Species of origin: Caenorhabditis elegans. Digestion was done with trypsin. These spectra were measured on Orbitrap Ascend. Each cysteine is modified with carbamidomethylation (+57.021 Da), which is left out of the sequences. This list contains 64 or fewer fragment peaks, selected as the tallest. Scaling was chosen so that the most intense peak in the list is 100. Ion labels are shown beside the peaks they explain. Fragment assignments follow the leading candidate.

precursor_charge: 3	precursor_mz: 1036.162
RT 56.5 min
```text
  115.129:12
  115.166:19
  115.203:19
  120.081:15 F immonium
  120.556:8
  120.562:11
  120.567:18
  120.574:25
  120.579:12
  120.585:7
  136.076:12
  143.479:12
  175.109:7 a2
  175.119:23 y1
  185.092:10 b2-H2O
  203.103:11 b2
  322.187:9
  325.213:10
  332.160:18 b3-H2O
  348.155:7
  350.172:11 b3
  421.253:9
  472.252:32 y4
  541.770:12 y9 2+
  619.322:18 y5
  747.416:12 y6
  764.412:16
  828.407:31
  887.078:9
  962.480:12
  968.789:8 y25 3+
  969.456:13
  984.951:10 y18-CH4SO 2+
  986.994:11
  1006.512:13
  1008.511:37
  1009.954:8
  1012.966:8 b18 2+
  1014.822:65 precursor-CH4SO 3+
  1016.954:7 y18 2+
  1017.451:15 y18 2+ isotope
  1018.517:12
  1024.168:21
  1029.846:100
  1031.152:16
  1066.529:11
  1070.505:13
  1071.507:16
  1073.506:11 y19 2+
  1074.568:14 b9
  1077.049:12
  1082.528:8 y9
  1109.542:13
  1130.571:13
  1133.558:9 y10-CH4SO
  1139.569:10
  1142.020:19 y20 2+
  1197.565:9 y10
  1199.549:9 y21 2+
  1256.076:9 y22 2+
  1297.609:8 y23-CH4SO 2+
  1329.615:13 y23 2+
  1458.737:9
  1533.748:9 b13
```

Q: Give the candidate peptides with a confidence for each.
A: TTFVFLDHLKDTDTSGMDSTM[Oxidation]KFPAER - strong, 90%